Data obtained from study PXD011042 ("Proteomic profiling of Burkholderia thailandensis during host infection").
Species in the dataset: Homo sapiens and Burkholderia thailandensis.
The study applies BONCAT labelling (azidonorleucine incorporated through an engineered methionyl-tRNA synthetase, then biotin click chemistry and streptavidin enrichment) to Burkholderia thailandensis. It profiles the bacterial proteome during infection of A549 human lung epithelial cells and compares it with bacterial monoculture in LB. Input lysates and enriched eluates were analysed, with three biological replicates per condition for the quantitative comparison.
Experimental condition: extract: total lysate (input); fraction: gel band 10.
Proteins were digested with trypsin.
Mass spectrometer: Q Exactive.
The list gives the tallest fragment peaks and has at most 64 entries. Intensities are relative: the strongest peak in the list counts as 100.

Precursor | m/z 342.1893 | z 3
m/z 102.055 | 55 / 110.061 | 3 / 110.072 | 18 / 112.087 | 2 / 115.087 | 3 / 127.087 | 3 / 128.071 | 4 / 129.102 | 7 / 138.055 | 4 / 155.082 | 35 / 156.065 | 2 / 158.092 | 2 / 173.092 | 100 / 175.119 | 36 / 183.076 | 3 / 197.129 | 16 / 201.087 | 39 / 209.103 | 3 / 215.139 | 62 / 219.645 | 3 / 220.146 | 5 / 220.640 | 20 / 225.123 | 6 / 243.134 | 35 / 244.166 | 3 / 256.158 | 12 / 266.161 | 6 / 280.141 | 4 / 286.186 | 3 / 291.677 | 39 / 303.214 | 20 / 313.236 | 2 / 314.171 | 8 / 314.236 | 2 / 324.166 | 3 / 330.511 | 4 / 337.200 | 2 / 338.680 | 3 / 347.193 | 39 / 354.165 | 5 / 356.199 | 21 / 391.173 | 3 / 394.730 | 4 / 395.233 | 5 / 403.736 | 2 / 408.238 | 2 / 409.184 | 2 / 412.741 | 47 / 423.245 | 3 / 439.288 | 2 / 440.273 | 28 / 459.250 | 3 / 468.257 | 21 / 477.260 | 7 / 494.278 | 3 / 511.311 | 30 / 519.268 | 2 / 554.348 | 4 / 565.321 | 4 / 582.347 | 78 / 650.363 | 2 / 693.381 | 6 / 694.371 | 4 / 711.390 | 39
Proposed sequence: AELEAAHKR [0.99]
Chemical formula: C43H73N15O14
Calculated monoisotopic mass: 1023.5461 Da
Explained intensity: 85%
Bond coverage: 8 of 8
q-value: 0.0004
Organism: Burkholderia thailandensis
Labelled peaks: 173.09 is a(2); 582.35 is y(5); 215.14 is int(EL-CO); 102.06 is imm(E); 412.74 is y(7)^2; 711.39 is y(6); 347.19 is y(6)-H2O^2; 291.68 is y(5)^2; 201.09 is b(2); 175.12 is y(1); 243.13 is int(EL); 511.31 is y(4); 440.27 is y(3); 356.20 is y(6)^2; 468.26 is y(8)-H2O^2; 220.64 is y(3)^2; 303.21 is y(2); 110.07 is imm(H); 256.16 is y(4)^2; 314.17 is b(3); 477.26 is y(8)^2; 225.12 is int(EL-H2O); 266.16 is int(HK); 693.38 is y(6)-H2O; 565.32 is y(5)-NH3; 280.14 is int(AAH); 423.25 is y(3)-NH3; 183.08 is b(2)-H2O; 209.10 is int(AH); 286.19 is y(2)-NH3; 337.20 is int(AHK); 158.09 is y(1)-NH3; 403.74 is y(7)-H2O^2; 408.24 is int(AAHK); 112.09 is imm(R-NH3); 409.18 is int(EAAH)